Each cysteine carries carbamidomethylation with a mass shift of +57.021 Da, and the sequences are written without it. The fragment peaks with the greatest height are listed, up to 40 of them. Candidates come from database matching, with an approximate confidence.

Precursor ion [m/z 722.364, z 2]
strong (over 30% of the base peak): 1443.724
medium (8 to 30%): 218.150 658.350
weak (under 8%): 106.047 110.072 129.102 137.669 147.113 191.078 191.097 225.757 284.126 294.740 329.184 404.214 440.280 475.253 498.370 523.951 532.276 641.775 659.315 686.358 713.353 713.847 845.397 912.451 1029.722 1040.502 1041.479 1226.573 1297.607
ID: RATAAAGSPEGAGEAK (0.90)
Molecular formula: C58H98N20O23
Theoretical neutral mass: 1442.7114 Da
Matched intensity: 82%
Bonds covered: 7 of 15
Source protein: Transcription termination factor Rho (rho, A0ABY3YY75)
Organism: Streptomyces rimosus
Neutral mass: 1442.713 Da
Fragment annotation:
ion	m/z
prec	1443.724
y2	218.150
b14	1226.573
b8	686.358
y1-H2O	129.102
y1	147.113
prec-NH3^2	713.847
prec-H2O^2	713.353
y6	532.276
y4	404.214
b10	912.451
b15	1297.607
b12	1040.502
y9	845.397
y5	475.253
y3-H2O	329.184
PEG internal	284.126

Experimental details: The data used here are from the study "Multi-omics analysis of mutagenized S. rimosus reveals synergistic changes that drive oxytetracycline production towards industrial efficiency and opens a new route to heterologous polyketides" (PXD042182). Sampled organism(s): Streptomyces rimosus subsp. rimosus. The proteins were cleaved with trypsin. The mass spectrometer was Q Exactive HF. The peak lists were processed by MaxQuant, which moves fragments of known charge to their 1+ m/z.